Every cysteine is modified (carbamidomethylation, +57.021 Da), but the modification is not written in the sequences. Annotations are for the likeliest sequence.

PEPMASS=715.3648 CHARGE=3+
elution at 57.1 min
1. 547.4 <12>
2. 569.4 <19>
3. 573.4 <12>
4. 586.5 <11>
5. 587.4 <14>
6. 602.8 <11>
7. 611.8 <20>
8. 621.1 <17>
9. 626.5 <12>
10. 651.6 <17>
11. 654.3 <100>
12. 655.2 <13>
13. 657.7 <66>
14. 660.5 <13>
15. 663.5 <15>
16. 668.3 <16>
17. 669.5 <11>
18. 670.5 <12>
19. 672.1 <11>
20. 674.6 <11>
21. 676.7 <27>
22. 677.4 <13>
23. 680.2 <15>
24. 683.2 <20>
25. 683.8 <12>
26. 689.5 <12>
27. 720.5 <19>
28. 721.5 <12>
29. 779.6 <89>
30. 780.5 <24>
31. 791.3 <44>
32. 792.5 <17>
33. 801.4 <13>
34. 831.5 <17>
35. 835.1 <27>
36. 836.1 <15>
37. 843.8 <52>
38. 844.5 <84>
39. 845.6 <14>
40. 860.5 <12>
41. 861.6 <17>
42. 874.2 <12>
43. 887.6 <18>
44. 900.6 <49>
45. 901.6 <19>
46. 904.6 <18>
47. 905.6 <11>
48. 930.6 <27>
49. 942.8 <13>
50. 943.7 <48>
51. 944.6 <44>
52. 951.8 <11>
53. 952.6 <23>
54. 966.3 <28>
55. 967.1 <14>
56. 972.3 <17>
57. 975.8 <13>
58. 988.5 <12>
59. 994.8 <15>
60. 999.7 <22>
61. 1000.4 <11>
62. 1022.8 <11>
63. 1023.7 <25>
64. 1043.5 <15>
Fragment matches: 573.4 -> y5, 587.4 -> b6, 720.5 -> y6, 779.6 -> y14^2, 791.3 -> y7, 792.5 -> y7+i, 843.8 -> y15^2, 900.6 -> y16^2, 904.6 -> y8, 905.6 -> y8+i, 999.7 -> b19^2
Candidates:
1) VGTSLEGVCHAELAFQNALK: 99%
Mods: only the fixed ones
Monoisotopic mass: 2143.0732 Da
Error: -0.3 ppm
Bond coverage: 8 of 19
Protein match: Acyl-CoA dehydrogenase (TCDM_06407, V5DCV2)
Location: 321-340
Organism: Trypanosoma cruzi
Neutral mass: 2143.073 Da
Order taken from the database: V1-S4, G7-E12, Q16-L19

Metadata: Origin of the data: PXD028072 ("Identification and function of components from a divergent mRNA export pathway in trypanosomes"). The sample comes from Trypanosoma cruzi Dm28c. Conditions of this sample: strain: Dm28c; genotype: wild type. Proteins were digested with trypsin. The peptides were measured on LTQ Orbitrap XL ETD. MS2 resolution: low (0.5 m/z tolerance).